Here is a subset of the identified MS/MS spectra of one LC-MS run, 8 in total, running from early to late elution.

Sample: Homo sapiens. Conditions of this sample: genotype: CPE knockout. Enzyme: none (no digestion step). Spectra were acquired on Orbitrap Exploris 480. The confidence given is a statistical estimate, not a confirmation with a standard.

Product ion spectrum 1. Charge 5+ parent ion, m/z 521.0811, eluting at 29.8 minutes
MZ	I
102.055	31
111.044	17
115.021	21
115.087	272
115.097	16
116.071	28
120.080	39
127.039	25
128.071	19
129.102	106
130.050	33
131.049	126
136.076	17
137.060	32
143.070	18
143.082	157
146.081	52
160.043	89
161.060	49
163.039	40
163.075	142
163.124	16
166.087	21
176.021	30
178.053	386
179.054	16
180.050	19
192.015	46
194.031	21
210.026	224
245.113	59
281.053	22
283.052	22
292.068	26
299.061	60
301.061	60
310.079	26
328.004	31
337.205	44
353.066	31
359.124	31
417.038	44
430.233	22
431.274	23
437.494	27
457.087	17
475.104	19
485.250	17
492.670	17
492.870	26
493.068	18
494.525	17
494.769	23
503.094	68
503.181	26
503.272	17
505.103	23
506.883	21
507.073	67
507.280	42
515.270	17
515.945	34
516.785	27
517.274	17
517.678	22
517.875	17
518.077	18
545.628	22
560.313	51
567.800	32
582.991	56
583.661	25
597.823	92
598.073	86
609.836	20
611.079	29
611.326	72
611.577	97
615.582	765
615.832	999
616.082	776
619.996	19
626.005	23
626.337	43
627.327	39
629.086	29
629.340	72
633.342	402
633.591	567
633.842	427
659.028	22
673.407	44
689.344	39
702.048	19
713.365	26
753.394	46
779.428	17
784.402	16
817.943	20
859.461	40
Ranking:
* AAAERGAVELKKNEFQGELEKQR 90%
Share of listed intensity explained: 14%; Species: Homo sapiens
Labelled peaks:
| m/z | ion |
|---|---|
| 431.27 | y3 |
| 560.31 | y4 |
| 673.41 | y5 |
| 337.21 | y5²⁺ |
| 859.46 | y7 |
| 430.23 | y7²⁺ |
| 567.80 | y9²⁺ |
| 689.34 | y11²⁺ |
| 753.39 | y12²⁺ |
| 582.99 | y14³⁺ |
| 626.01 | y15³⁺ |
| 659.03 | y16³⁺ |
| 492.67 | y21⁵⁺ |
| 143.08 | b2 |
| 627.33 | b7 |
| 115.09 | a2 |
| 517.68 | p-NH3⁵⁺ |
| 102.06 | imm(E) |
| 120.08 | imm(F) |
| 492.87 | y21⁵⁺ 13C |
| 493.07 | y21⁵⁺ 13C2 |
| 517.88 | p-NH3⁵⁺ 13C |
| 518.08 | p-NH3⁵⁺ 13C2 |
| 626.34 | y15³⁺ 13C |

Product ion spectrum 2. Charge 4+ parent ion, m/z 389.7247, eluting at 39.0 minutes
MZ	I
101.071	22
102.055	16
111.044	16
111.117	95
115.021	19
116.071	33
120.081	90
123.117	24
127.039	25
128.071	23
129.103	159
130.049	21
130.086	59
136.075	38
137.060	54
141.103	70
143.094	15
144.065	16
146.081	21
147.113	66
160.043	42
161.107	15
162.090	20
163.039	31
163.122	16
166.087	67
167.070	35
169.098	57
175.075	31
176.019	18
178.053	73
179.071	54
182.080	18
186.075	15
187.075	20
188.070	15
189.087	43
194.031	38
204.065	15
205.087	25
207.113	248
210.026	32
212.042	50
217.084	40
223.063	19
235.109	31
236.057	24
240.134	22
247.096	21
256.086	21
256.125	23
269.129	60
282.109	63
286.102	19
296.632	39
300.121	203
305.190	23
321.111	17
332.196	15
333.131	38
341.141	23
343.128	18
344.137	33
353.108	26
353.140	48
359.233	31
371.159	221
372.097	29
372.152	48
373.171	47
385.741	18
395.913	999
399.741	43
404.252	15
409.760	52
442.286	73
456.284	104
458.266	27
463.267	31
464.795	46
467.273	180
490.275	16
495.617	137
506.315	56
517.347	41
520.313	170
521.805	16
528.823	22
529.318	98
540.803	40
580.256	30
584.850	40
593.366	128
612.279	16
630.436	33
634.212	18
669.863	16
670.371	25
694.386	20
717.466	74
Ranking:
* APSDPRLRQFLQK 95%
Share of listed intensity explained: 43%; Species: Homo sapiens
Labelled peaks:
| m/z | ion |
|---|---|
| 147.11 | y1 |
| 332.20 | y5²⁺ |
| 593.37 | y9²⁺ |
| 395.91 | y9³⁺ |
| 694.39 | y11²⁺ |
| 463.27 | y11³⁺ |
| 495.62 | y12³⁺ |
| 169.10 | b2 |
| 256.13 | b3 |
| 371.16 | b4 |
| 129.10 | y1-H2O |
| 130.09 | y1-NH3 |
| 584.85 | y9-NH3²⁺ |
| 141.10 | a2 |
| 282.11 | int. PSD-H2O |
| 300.12 | int. PSD |
| 101.07 | imm(Q) |
| 120.08 | imm(F) |

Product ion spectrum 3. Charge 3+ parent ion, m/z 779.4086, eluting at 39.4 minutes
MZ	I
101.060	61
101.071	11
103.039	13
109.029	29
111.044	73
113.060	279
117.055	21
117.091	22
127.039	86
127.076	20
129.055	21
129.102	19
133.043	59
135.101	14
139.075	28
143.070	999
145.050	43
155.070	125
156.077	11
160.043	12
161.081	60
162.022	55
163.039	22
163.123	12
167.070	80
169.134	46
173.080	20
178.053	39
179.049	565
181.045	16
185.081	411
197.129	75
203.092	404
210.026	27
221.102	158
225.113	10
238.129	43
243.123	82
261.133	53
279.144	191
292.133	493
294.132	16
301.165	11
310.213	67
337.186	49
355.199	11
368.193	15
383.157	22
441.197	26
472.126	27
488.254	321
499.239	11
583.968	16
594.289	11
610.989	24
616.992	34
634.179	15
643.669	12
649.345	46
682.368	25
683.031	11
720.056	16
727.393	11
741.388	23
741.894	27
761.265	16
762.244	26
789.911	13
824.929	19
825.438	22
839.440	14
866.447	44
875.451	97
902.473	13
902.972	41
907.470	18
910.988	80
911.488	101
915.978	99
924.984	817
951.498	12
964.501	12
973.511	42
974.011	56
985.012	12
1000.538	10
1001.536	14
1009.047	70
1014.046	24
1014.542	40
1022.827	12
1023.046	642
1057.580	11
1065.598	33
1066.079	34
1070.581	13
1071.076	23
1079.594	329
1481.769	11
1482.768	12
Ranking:
* [-17.0265]-QKQPEKNAGPTARTSATVPVLC[+57.0215] 90%
Share of listed intensity explained: 48%; Species: Homo sapiens
Labelled peaks:
| m/z | ion |
|---|---|
| 179.05 | y1 |
| 292.13 | y2 |
| 488.25 | y4 |
| 985.01 | y19²⁺ |
| 368.19 | b3 |
| 594.29 | b5 |
| 907.47 | b8 |
| 824.93 | b16²⁺ |
| 875.45 | b17²⁺ |
| 924.98 | b18²⁺ |
| 973.51 | b19²⁺ |
| 1023.05 | b20²⁺ |
| 1079.59 | b21²⁺ |
| 1482.77 | y15-H2O |
| 741.89 | y15-H2O²⁺ |
| 866.45 | b17-H2O²⁺ |
| 915.98 | b18-H2O²⁺ |
| 1014.05 | b20-H2O²⁺ |
| 1014.54 | b20-NH3²⁺ |
| 1070.58 | b21-H2O²⁺ |
| 1071.08 | b21-NH3²⁺ |
| 169.13 | int. VP-CO |
| 197.13 | int. VP |
| 310.21 | int. PVL |
| 337.19 | int. PEK-H2O |
| 355.20 | int. PEK |
| 101.07 | imm(Q) |
| 133.04 | imm(C(cam)) |
| 825.44 | b16²⁺ 13C |
| 974.01 | b19²⁺ 13C |

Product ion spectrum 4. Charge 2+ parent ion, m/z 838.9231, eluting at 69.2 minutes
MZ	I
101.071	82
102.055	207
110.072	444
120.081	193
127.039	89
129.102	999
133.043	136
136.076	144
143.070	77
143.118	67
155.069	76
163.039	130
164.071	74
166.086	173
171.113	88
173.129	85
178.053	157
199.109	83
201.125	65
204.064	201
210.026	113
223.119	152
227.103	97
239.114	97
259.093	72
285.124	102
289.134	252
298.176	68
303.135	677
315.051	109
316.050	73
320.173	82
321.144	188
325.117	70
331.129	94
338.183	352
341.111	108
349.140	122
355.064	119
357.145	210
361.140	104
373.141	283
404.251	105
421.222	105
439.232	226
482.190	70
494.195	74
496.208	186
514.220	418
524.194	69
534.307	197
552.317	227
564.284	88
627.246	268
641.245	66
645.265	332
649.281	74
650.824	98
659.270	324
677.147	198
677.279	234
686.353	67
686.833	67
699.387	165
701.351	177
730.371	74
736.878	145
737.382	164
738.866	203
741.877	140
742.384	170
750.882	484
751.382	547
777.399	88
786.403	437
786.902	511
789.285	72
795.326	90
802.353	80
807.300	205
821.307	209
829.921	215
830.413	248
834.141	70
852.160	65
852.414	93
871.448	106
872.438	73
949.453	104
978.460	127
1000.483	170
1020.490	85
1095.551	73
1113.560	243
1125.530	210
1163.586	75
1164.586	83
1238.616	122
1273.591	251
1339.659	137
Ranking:
* SLHTLFGDELC[+57.0215]KVAS 99%
Share of listed intensity explained: 42%; Species: Bos taurus
Labelled peaks:
| m/z | ion |
|---|---|
| 404.25 | y4 |
| 564.28 | y5 |
| 978.46 | y9 |
| 1125.53 | y10 |
| 1238.62 | y11 |
| 1339.66 | y12 |
| 738.87 | y13²⁺ |
| 201.13 | b2 |
| 338.18 | b3 |
| 439.23 | b4 |
| 552.32 | b5 |
| 699.39 | b6 |
| 1000.48 | b9 |
| 1113.56 | b10 |
| 1273.59 | b11 |
| 701.35 | b12²⁺ |
| 750.88 | b13²⁺ |
| 786.40 | b14²⁺ |
| 786.90 | y14-NH3²⁺ |
| 320.17 | b3-H2O |
| 421.22 | b4-H2O |
| 534.31 | b5-H2O |
| 1095.55 | b10-H2O |
| 741.88 | b13-H2O²⁺ |
| 777.40 | b14-H2O²⁺ |
| 173.13 | a2 |
| 829.92 | p-H2O²⁺ |
| 830.41 | p-NH3²⁺ |
| 102.06 | imm(E) |
| 110.07 | imm(H) |
| 120.08 | imm(F) |
| 133.04 | imm(C(cam)) |
| 742.38 | b13-H2O²⁺ 13C |
| 751.38 | b13²⁺ 13C |

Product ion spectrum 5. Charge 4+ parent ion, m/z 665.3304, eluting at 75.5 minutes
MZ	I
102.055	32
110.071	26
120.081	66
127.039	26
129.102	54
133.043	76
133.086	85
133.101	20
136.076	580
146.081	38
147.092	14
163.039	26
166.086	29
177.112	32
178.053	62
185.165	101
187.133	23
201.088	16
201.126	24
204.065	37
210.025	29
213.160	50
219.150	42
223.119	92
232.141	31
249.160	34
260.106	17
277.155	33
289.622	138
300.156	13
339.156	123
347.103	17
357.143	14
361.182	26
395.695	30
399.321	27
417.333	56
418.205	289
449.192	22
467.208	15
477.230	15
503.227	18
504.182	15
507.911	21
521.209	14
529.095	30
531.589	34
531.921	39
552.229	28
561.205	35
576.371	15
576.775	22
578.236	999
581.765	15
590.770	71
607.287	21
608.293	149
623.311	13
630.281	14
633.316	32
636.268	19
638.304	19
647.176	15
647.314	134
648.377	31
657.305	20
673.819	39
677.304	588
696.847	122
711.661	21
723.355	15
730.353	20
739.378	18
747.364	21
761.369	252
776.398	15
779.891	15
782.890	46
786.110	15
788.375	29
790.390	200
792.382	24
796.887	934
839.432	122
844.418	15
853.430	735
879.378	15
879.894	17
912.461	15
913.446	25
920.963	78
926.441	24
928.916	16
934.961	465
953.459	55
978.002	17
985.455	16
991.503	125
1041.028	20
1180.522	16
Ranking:
* FVNQHLC[+57.0215]GSHLVEALYLVC[+57.0215]GERG 99%
Share of listed intensity explained: 81%
Labelled peaks:
| m/z | ion |
|---|---|
| 232.14 | y2 |
| 418.21 | y4 |
| 578.24 | y5 |
| 289.62 | y5²⁺ |
| 677.30 | y6 |
| 339.16 | y6²⁺ |
| 790.39 | y7 |
| 395.70 | y7²⁺ |
| 953.46 | y8 |
| 477.23 | y8²⁺ |
| 590.77 | b10²⁺ |
| 647.31 | b11²⁺ |
| 696.85 | b12²⁺ |
| 761.37 | b13²⁺ |
| 507.91 | b13³⁺ |
| 796.89 | b14²⁺ |
| 531.59 | b14³⁺ |
| 853.43 | b15²⁺ |
| 934.96 | b16²⁺ |
| 991.50 | b17²⁺ |
| 1041.03 | b18²⁺ |
| 561.21 | y5-NH3 |
| 608.29 | b5-H2O |
| 581.77 | b10-H2O²⁺ |
| 638.30 | b11-H2O²⁺ |
| 788.38 | b14-NH3²⁺ |
| 844.42 | b15-H2O²⁺ |
| 926.44 | b16-NH3²⁺ |
| 219.15 | a2 |
| 185.17 | int. LV-CO |
| 201.09 | int. EA |
| 213.16 | int. LV |
| 249.16 | int. LY-CO |
| 260.11 | int. VC[+57.0215] |
| 277.16 | int. LY |
| 300.16 | int. VEA |
| 347.10 | int. C[+57.0215]GE |
| 102.06 | imm(E) |
| 110.07 | imm(H) |
| 120.08 | imm(F) |
| 133.04 | imm(C(cam)) |
| 136.08 | imm(Y) |
| 531.92 | b14³⁺ 13C |

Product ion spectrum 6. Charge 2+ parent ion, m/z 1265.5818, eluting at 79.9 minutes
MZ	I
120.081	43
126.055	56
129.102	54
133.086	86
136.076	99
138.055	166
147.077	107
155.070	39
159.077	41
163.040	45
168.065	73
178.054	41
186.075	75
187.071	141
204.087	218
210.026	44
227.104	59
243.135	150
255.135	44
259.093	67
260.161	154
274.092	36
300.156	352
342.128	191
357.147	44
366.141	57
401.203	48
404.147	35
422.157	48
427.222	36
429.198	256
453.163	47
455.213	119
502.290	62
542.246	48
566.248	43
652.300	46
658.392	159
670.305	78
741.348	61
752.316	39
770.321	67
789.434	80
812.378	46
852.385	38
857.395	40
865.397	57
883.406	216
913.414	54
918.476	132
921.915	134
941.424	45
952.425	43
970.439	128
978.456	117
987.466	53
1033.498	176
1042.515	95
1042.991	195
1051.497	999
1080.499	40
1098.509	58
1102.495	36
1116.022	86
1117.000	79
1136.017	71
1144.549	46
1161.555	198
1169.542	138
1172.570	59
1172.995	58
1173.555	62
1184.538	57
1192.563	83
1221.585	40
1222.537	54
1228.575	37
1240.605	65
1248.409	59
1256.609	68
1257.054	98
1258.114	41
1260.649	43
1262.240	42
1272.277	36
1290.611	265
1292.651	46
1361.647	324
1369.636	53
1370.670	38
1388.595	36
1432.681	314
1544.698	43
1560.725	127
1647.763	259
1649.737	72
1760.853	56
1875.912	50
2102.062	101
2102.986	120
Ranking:
* DALEPEDLSQAAEQDEMRLELQ 99%
Share of listed intensity explained: 66%; Species: Homo sapiens
Labelled peaks:
| m/z | ion |
|---|---|
| 147.08 | y1 |
| 260.16 | y2 |
| 502.29 | y4 |
| 658.39 | y5 |
| 789.43 | y6 |
| 918.48 | y7 |
| 1033.50 | y8 |
| 1161.56 | y9 |
| 1290.61 | y10 |
| 1361.65 | y11 |
| 1432.68 | y12 |
| 1560.73 | y13 |
| 1647.76 | y14 |
| 1760.85 | y15 |
| 1875.91 | y16 |
| 1051.50 | y18²⁺ |
| 1116.02 | y19²⁺ |
| 1172.57 | y20²⁺ |
| 187.07 | b2 |
| 300.16 | b3 |
| 429.20 | b4 |
| 770.32 | b7 |
| 883.41 | b8 |
| 970.44 | b9 |
| 1098.51 | b10 |
| 1169.54 | b11 |
| 1369.64 | b13 |
| 1136.02 | b20²⁺ |
| 1192.56 | b21²⁺ |
| 243.14 | y2-NH3 |
| 1144.55 | y9-NH3 |
| 1042.99 | y18-NH3²⁺ |
| 752.32 | b7-H2O |
| 865.40 | b8-H2O |
| 952.43 | b9-H2O |
| 1080.50 | b10-H2O |
| 1222.54 | b12-H2O |
| 159.08 | a2 |
| 401.20 | a4 |
| 1256.61 | p-H2O²⁺ |
| 1257.05 | p-NH3²⁺ |
| 227.10 | int. EP |
| 342.13 | int. PED |
| 455.21 | int. PEDL |
| 542.25 | int. PEDLS |
| 670.31 | int. PEDLSQ |

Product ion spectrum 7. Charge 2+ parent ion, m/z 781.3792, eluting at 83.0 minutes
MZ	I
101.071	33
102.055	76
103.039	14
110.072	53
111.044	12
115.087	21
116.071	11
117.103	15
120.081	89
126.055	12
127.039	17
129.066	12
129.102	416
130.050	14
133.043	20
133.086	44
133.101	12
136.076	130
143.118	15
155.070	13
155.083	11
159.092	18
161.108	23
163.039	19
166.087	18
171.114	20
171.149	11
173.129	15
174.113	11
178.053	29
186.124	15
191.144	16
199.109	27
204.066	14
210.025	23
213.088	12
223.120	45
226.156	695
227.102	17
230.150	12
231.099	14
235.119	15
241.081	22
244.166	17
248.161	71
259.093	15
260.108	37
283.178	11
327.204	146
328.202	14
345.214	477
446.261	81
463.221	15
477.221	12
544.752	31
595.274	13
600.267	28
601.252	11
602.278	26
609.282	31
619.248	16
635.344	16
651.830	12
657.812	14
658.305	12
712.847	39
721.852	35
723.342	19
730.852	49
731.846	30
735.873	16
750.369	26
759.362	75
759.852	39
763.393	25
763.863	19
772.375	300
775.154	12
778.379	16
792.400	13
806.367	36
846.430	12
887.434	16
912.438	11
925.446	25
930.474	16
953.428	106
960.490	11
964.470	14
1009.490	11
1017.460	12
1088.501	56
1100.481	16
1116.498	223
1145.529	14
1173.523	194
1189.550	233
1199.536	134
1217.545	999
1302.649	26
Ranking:
* VC[+57.0215]GERGFFYTPKT 99%
Share of listed intensity explained: 69%
Labelled peaks:
| m/z | ion |
|---|---|
| 248.16 | y2 |
| 345.21 | y3 |
| 446.26 | y4 |
| 960.49 | y8 |
| 1302.65 | y11 |
| 651.83 | y11²⁺ |
| 731.85 | y12²⁺ |
| 260.11 | b2 |
| 602.28 | b5 |
| 806.37 | b7 |
| 953.43 | b8 |
| 477.22 | b8²⁺ |
| 1116.50 | b9 |
| 1217.55 | b10 |
| 609.28 | b10²⁺ |
| 657.81 | b11²⁺ |
| 721.85 | b12²⁺ |
| 102.06 | y1-H2O |
| 230.15 | y2-H2O |
| 327.20 | y3-H2O |
| 723.34 | y12-NH3²⁺ |
| 1199.54 | b10-H2O |
| 600.27 | b10-H2O²⁺ |
| 712.85 | b12-H2O²⁺ |
| 1088.50 | a9 |
| 1189.55 | a10 |
| 772.38 | p-H2O²⁺ |
| 171.11 | int. TP-CO |
| 199.11 | int. TP |
| 226.16 | int. PK |
| 120.08 | imm(F) |
| 133.04 | imm(C(cam)) |
| 136.08 | imm(Y) |

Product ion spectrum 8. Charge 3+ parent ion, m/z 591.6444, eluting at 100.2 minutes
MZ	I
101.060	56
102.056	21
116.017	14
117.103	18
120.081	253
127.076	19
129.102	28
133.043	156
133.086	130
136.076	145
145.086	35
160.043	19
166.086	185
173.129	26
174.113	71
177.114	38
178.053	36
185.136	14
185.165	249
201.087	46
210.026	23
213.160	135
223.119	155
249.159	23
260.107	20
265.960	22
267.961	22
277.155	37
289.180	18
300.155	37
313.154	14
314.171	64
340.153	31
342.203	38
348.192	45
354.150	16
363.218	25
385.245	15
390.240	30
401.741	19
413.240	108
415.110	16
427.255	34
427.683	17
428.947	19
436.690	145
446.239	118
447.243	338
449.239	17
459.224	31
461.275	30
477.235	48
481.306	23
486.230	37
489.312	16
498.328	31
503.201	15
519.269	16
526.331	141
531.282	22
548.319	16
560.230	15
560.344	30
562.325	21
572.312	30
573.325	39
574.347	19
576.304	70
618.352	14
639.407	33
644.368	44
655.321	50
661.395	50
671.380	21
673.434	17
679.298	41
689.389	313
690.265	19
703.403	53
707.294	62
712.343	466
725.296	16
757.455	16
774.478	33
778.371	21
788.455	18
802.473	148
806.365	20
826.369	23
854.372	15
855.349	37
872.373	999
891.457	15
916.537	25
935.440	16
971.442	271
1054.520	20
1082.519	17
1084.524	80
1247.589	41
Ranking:
* LVEALYLVC[+57.0215]GERGFF 90%
Share of listed intensity explained: 65%
Labelled peaks:
| m/z | ion |
|---|---|
| 166.09 | y1 |
| 313.15 | y2 |
| 655.32 | y5 |
| 712.34 | y6 |
| 872.37 | y7 |
| 436.69 | y7²⁺ |
| 971.44 | y8 |
| 486.23 | y8²⁺ |
| 1084.52 | y9 |
| 1247.59 | y10 |
| 213.16 | b2 |
| 342.20 | b3 |
| 413.24 | b4 |
| 689.39 | b6 |
| 802.47 | b7 |
| 855.35 | y7-NH3 |
| 427.68 | y7-H2O²⁺ |
| 671.38 | b6-H2O |
| 185.17 | a2 |
| 385.25 | a4 |
| 661.40 | a6 |
| 774.48 | a7 |
| 201.09 | int. EA |
| 249.16 | int. LY-CO |
| 260.11 | int. VC[+57.0215] |
| 277.16 | int. LY |
| 300.16 | int. VEA |
| 314.17 | int. EAL |
| 348.19 | int. ALY |
| 390.24 | int. LYL |
| 461.28 | int. ALYL |
| 477.24 | int. EALY |
| 489.31 | int. LYLV |
| 503.20 | int. C[+57.0215]GER |
| 102.06 | imm(E) |
| 120.08 | imm(F) |
| 133.04 | imm(C(cam)) |
| 136.08 | imm(Y) |